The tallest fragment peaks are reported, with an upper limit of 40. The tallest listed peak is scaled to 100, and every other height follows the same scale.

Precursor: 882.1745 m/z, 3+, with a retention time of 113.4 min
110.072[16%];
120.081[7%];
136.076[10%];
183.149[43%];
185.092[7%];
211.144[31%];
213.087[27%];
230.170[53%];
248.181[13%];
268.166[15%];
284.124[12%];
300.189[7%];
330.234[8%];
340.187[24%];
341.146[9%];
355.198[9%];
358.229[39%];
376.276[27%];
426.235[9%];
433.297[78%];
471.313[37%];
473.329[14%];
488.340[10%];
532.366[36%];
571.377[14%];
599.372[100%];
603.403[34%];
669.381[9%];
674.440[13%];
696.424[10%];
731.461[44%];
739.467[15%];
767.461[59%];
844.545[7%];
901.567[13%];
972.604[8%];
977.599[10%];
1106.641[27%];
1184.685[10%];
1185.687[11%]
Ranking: {"[TMT6plex]-QLQPAPLEPLGSPDAGLGAAVGK[TMT6plex]": "confident"}
Formula: C113[13C]8H200N28[15N]2O35
Error: +0.6 ppm
Matched intensity: 90%
Bond coverage: 17 of 22
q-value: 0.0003
Protein match: Sorting nexin-4 (SNX4, O95219)
Location: 11-33
Protein's organism: Homo sapiens
Neutral mass: 2643.502 Da
Interpreted peaks: 183.149: internal PL-CO | 185.092: internal SP | 211.144: internal PL | 213.087: internal PD | 230.170: whole tag | 268.166: internal PLG | 284.124: internal PDA | 330.234: a1 | 340.187: internal PLE | 341.146: internal PDAG | 355.198: internal PLGS | 358.229: b1 | 376.276: y1 | 433.297: y2 | 471.313: b2 | 532.366: y3 | 571.377: a3 | 599.372: b3 | 603.403: y4 | 674.440: y5 | 696.424: b4 | 731.461: y6 | 739.467: a5 | 767.461: b5 | 844.545: y7 | 901.567: y8 | 972.604: y9 | 977.599: b7 | 1106.641: b8 | 1184.685: y11 | 1185.687: b9-H2O

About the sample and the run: Sample source (organism): Homo sapiens. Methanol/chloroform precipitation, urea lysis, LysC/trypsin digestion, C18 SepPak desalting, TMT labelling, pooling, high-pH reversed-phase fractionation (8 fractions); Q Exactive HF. The sample: run type: fraction series; material: cells; fraction: 5. The protease here was trypsin. The spectra come from Q Exactive HF, and fragmentation was by HCD.